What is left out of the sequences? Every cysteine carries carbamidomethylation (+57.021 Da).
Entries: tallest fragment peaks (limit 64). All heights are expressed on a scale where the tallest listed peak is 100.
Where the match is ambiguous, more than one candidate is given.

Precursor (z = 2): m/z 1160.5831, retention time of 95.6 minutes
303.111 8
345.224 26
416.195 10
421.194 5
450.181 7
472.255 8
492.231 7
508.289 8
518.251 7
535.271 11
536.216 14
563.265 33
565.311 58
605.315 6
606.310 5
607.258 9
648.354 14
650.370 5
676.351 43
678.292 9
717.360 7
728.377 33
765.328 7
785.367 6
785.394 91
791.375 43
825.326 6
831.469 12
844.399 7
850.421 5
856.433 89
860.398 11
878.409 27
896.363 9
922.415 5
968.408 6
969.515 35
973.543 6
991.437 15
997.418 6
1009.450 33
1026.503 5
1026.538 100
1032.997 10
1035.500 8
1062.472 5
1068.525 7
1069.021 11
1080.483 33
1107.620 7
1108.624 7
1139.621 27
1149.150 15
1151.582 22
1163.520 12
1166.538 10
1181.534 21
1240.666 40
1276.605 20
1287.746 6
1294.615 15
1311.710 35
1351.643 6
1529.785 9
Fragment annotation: 345.22 is y3 +GLR, 508.29 is y4 +Y, 565.31 is y5 +G, 728.38 is y6 +Y, 785.39 is y7 +G, 856.43 is y8 +A, 969.52 is y9 +L, 1026.54 is y10 +G, 1139.62 is y11 +L, 1240.67 is y12 +T, 1311.71 is y13 +A, 1529.79 is y15 +SM, 1033.00 is y19²⁺, 1068.53 is y20²⁺ +A, 416.20 is b4, 563.27 is b5 +F, 676.35 is b6 +L, 791.38 is b7 +D, 878.41 is b8 +S, 1009.45 is b9 +M, 1080.48 is b10 +A, 1181.53 is b11 +T, 1294.62 is b12 +L, 1351.64 is b13 +G, 860.40 is b8-H2O, 991.44 is b9-H2O, 1062.47 is b10-H2O, 1163.52 is b11-H2O, 1276.61 is b12-H2O, 535.27 is a5, 648.35 is a6, 1151.58 is precursor-H2O²⁺, 303.11 is AAC internal, 421.19 is CFL internal, 450.18 is AACF internal, 492.23 is ACFL internal, 536.22 is CFLD internal, 1069.02 is y20²⁺ iso1
Assignment: LAACFLDSMATLGLAGYGYGLR
Confidence in the match: 50%
Other contenders: LAACFLDSMATLGIAGYGYGLR 50%
Leucine and isoleucine cannot be told apart here.
Measured neutral mass: 2319.152 Da

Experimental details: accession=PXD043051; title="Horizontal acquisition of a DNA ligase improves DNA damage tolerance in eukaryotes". In terms of species, the sample is from Adineta vaga. Conditions of this sample: material: whole animal soluble protein extract. Enzyme: trypsin. Spectrometer: timsTOF Pro.